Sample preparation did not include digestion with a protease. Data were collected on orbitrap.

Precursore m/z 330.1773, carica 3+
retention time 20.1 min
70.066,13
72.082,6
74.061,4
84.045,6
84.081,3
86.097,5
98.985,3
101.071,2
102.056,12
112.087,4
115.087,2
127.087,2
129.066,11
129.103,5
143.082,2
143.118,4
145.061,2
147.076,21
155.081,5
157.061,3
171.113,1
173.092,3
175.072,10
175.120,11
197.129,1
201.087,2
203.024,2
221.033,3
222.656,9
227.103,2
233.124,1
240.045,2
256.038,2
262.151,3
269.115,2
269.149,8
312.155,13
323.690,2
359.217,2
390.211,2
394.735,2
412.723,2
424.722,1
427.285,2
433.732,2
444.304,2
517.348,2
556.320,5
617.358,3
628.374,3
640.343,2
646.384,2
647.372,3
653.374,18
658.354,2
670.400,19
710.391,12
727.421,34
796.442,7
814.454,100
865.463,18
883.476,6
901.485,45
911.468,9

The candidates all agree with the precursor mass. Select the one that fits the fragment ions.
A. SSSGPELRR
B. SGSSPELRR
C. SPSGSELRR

A, that is, SSSGPELRR.

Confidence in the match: secure
What each peak is:
mz,ion
814.454,y_7+
901.485,y_8+
727.421,y_6+
147.076,a_2+
670.400,y_5+
653.374,y_5-NH3+
70.066,imm P
102.056,imm E
710.391,y_6-NH3+
175.120,y_1+
175.072,b_2+
222.656,y_3++
796.442,y_7-H2O+
883.476,y_8-H2O+
84.045,imm E-H2O
155.081,int GP
86.097,imm L/I
556.320,y_4-NH3+
112.087,imm R-NH3
157.061,b_2-H2O+
145.061,int SG
227.103,int PE
444.304,y_3+
127.087,int GP-CO